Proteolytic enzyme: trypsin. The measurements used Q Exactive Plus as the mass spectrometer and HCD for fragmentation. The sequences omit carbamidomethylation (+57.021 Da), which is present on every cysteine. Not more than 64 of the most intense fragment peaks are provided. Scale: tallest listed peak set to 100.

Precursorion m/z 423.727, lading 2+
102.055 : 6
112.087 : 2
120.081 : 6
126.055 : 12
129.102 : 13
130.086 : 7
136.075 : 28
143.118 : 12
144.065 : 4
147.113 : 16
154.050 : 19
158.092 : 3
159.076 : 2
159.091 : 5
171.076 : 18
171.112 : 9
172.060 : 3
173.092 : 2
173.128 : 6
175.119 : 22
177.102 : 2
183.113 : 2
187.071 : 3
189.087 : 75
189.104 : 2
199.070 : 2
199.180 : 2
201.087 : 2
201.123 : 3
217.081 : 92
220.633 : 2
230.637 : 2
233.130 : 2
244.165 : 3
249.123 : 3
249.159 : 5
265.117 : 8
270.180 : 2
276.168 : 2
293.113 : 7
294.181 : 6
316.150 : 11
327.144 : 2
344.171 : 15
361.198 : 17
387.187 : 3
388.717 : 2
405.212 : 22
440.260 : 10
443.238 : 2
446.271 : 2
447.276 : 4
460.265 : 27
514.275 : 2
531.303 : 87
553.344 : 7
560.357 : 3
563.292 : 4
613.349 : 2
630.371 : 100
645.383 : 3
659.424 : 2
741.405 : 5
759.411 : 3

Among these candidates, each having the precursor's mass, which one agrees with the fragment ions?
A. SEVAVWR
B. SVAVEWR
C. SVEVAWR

Option A.

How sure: 99%
Ion assignments: y1 = 175.119 | y2 = 361.198 | y3 = 460.265 | y4 = 531.303 | y5 = 630.371 | y6 = 759.411 | b2 = 217.081 | b3 = 316.150 | b4 = 387.187 | y1-NH3 = 158.092 | y2-NH3 = 344.171 | y3-NH3 = 443.238 | y4-NH3 = 514.275 | y5-NH3 = 613.349 | y6-H2O = 741.405 | b2-H2O = 199.070 | a2 = 189.087 | int(VA-CO) = 143.118 | int(VA) = 171.112 | int(VAV) = 270.180 | imm E = 102.055 | imm R-NH3 = 112.087 | imm W = 159.091